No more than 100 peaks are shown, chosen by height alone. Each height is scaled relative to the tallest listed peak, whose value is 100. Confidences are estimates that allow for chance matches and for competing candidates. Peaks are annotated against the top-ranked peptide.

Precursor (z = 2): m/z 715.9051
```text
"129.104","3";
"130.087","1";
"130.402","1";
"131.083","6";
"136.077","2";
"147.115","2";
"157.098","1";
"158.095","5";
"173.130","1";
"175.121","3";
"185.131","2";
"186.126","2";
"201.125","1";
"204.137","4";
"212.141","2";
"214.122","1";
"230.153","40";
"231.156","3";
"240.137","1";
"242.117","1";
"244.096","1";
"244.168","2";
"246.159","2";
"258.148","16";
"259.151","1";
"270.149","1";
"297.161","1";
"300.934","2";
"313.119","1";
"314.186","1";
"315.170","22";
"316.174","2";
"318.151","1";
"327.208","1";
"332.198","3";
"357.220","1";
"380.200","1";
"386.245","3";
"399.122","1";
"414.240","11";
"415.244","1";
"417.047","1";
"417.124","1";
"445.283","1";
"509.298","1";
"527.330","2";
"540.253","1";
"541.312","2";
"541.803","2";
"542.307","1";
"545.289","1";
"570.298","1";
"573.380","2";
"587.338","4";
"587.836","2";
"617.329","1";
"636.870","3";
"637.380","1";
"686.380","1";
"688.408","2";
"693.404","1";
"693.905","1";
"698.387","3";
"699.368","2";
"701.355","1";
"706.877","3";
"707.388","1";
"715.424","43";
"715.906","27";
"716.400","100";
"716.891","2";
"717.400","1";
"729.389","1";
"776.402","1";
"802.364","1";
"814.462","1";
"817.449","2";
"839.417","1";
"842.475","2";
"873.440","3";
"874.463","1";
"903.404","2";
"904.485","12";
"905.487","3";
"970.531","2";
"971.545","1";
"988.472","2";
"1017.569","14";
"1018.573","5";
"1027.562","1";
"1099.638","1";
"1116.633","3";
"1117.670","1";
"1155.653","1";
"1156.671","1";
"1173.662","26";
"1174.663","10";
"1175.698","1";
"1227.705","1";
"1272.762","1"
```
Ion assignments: 129.104 = y1-H2O, 130.087 = y1-NH3, 131.083 = a1, 147.115 = y1, 157.098 = internal VG, 173.130 = internal IS-CO, 186.126 = y2-H2O, 201.125 = internal IS, 204.137 = y2, 230.153 = a2, 231.156 = a2 isotope, 240.137 = b2-H2O, 258.148 = b2, 259.151 = b2 isotope, 297.161 = b3-H2O, 314.186 = y3-H2O, 315.170 = b3, 316.174 = b3 isotope, 332.198 = y3, 357.220 = internal DKI, 386.245 = a4, 414.240 = b4, 415.244 = b4 isotope, 445.283 = y4, 527.330 = b5, 541.803 = b10-NH3^2, 542.307 = b10-NH3^2 isotope, 573.380 = y5, 587.338 = y11^2, 587.836 = y11^2 isotope, 636.870 = y12^2, 688.408 = y6, 707.388 = precursor-NH3^2, 715.906 = precursor^2, 817.449 = y7, 904.485 = y8, 905.487 = y8 isotope, 1017.569 = y9, 1018.573 = y9 isotope, 1116.633 = y10, 1155.653 = y11-H2O, 1173.662 = y11, 1174.663 = y11 isotope
Proposed peptide: [Carbamidomethyl]-TVGVISEDKIQGK
Confidence in the match: 0.75

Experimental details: Experimental condition: material: bacterial cells; medium: meat simulation medium; time: exponential growth phase. Proteolysis was carried out with trypsin. Recorded with HCD fragmentation (instrument: Q Exactive HF-X).